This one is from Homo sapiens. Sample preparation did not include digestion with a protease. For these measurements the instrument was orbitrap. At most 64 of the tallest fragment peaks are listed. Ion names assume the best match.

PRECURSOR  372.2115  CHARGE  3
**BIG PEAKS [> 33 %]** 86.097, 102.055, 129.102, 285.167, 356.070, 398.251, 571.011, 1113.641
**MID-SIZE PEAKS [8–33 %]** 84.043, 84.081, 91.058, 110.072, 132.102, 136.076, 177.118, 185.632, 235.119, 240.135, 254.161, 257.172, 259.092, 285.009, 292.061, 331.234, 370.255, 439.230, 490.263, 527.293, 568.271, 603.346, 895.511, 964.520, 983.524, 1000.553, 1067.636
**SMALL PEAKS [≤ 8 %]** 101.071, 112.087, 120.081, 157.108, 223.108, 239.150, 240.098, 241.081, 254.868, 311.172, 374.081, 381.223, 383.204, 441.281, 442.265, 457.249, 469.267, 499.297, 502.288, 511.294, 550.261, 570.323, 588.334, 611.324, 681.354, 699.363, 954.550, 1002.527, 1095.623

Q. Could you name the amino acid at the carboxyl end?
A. Leucine or isoleucine (L/I).

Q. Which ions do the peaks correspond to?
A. 84.081 is immonium K-17; 86.097 is immonium L/I; 101.071 is immonium Q; 102.055 is immonium E; 112.087 is immonium R-17; 132.102 is y_1; 257.172 is a_2; 285.167 is b_2; 331.234 is y_3; 370.255 is a_3; 381.223 is b_3-17; 398.251 is b_3; 441.281 is y_4-18; 442.265 is y_4-17; 499.297 is a_4; 527.293 is b_4; 570.323 is y_5-18; 588.334 is y_5; 699.363 is y_6-18; 983.524 is b_8

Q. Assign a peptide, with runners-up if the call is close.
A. RQIEEQKAL, very strong